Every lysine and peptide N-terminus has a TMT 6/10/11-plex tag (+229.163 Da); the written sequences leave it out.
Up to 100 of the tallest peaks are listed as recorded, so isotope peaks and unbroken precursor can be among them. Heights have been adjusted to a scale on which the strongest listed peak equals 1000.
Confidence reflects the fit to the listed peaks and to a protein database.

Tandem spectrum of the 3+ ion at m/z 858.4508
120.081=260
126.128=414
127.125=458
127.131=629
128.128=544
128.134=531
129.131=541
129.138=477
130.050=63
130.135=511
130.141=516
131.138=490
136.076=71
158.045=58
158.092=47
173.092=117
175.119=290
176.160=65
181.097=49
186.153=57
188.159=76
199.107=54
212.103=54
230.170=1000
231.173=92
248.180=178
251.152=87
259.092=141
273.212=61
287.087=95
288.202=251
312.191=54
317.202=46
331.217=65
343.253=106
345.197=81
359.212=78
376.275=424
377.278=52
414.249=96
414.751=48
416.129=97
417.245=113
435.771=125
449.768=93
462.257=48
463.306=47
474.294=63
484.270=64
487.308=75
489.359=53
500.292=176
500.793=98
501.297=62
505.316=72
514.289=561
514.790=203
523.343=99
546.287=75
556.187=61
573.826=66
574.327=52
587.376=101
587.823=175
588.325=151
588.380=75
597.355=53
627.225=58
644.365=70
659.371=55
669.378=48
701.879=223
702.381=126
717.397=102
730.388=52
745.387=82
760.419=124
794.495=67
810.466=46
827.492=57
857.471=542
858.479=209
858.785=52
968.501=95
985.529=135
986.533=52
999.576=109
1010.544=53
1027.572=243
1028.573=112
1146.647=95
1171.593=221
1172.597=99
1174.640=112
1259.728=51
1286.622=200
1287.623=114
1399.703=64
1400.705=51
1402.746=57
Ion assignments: 120.081 = immonium F | 126.128 = tag reporter | 127.125 = tag reporter | 127.131 = tag reporter | 128.128 = tag reporter | 128.134 = tag reporter | 129.131 = tag reporter | 129.138 = tag reporter | 130.135 = tag reporter | 130.141 = tag reporter | 131.138 = tag reporter | 158.092 = y1-17 | 175.119 = y1 | 181.097 = int(PT-18) | 199.107 = int(PT) | 230.170 = cleaved tag | 231.173 = cleaved tag iso1 | 251.152 = b2^2 | 259.092 = int(EE) | 288.202 = y2 | 312.191 = int(PTL) | 414.249 = b5^2 | 414.751 = b5^2 iso1 | 417.245 = y3 | 449.768 = b6^2 | 484.270 = b2-17 | 514.289 = b7^2 | 514.790 = b7^2 iso1 | 546.287 = y4 | 587.823 = b8^2 | 588.325 = b8^2 iso1 | 597.355 = b3-17 | 644.365 = b9^2 | 659.371 = y5 | 701.879 = b10^2 | 702.381 = b10^2 iso1 | 730.388 = b11^2 | 760.419 = y6 | 810.466 = b5-17 | 827.492 = b5 | 968.501 = y8-17 | 985.529 = y8 | 986.533 = y8 iso1 | 999.576 = a7 | 1010.544 = b7-17 | 1027.572 = b7 | 1028.573 = b7 iso1 | 1146.647 = a8 | 1171.593 = y10 | 1172.597 = y10 iso1 | 1174.640 = b8 | 1286.622 = y11 | 1287.623 = y11 iso1 | 1399.703 = y12 | 1400.705 = y12 iso1 | 1402.746 = b10
Rank 1: RDLVNAEFLDGEQPTLEEIR (99%)
Modifications: only the fixed ones
Calculated mass: 2572.3336 Da
Precursor error: -1.2 ppm
Share of listed intensity explained: 73%
Bonds covered: 15 of 19
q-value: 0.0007
Protein match: Double hit, isoform B (Dhit, Q8T017)
Residues: 118-137
Precursor neutral mass: 2572.331 Da

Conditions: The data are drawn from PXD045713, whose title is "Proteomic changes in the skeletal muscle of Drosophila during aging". The biological material was derived from Drosophila melanogaster. Sample conditions: run type: fraction series; strain: w1118; material: thorax (skeletal muscle), male; mixed conditions: age 1 week and 8 weeks; fraction: 7. Proteins were proteolysed with trypsin. Mass spectrometer: Orbitrap Fusion. Fragmentation method: HCD.